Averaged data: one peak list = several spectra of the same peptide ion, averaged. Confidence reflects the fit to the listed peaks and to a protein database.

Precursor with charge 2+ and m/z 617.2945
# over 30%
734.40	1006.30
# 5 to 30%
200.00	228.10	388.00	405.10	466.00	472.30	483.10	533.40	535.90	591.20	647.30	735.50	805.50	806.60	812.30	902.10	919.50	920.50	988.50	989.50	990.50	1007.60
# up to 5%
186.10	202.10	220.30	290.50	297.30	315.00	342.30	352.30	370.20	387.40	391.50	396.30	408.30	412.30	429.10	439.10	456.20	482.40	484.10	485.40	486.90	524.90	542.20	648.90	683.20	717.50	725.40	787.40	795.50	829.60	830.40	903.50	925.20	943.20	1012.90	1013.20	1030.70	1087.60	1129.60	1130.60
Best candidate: NISNASNQNSGK
Match confidence: 99%
Modifications: none
Elemental formula: C47H80N18O21
Theoretical neutral mass: 1232.5745 Da
Bonds covered: 8 of 11
From protein: ADP-ribosylation factor guanine nucleotide-exchange factor sec71 (sec71, Q9UT02)
Identified fragments: 1006.30 -> y(10), 734.40 -> y(7), 919.50 -> y(9), 989.50 -> y(10)-NH3, 200.00 -> a(2), 805.50 -> y(8), 647.30 -> y(6), 228.10 -> b(2), 405.10 -> y(4), 735.50 -> y(7) isotope, 483.10 -> b(5)-NH3, 806.60 -> y(8) isotope, 988.50 -> y(10)-H2O, 920.50 -> y(9) isotope, 812.30 -> b(8)-NH3, 990.50 -> y(10)-NH3 isotope, 472.30 -> a(5), 533.40 -> y(5), 297.30 -> b(3)-H2O, 829.60 -> b(8), 830.40 -> b(8) isotope, 412.30 -> b(4)-NH3, 1087.60 -> b(11), 429.10 -> b(4), 484.10 -> b(5)-NH3 isotope, 186.10 -> y(2)-H2O, 482.40 -> b(5)-H2O, 787.40 -> y(8)-H2O

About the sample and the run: Sample from Schizosaccharomyces pombe. Spectra were acquired by CID fragmentation. Fragments were measured at unit resolution, so match them within 0.5 m/z.